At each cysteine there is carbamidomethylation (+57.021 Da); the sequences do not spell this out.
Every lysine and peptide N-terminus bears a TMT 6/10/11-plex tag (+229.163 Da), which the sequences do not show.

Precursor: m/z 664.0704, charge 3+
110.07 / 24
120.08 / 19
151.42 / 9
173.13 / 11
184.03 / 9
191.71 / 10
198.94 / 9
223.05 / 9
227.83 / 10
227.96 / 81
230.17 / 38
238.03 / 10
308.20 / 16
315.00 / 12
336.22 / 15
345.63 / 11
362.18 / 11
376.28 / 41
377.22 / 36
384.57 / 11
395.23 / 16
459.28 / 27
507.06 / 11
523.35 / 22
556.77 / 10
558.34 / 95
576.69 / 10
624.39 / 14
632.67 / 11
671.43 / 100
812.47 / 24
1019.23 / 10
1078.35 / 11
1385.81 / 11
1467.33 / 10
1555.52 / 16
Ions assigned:
y1 376.28
y2 523.35
y3 624.39
y5 812.47
b3 459.28
b4 558.34
b5 671.43
internal-IPP 308.20
internal-PPIS 395.23
immonium F 120.08
tag ion 230.17
Candidates, best first:
1) SAAVIPPISLSTTFK 99%
Elemental formula: C87[13C]8H158N18[15N]2O25; Monoisotopic mass: 1989.1916 Da; Mass error: -1.1 ppm; Bond coverage: 7 of 14; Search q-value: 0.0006; Source protein: cystathionine gamma-lyase (Cth, O97121); Protein positions: 26-40; Taxon: Drosophila melanogaster; Order taken from the database: S1-A3, P6-L10, S11-T12

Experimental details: Taxonomy: Drosophila melanogaster. The sample: material: embryos; time: 18-24 h after egg laying; extract: anti-HA immunoprecipitation; mixed conditions: BRWD3-HA IP and Oregon-R control IP, 3 replicates each. Enzyme: trypsin. Setup: Orbitrap Fusion, HCD.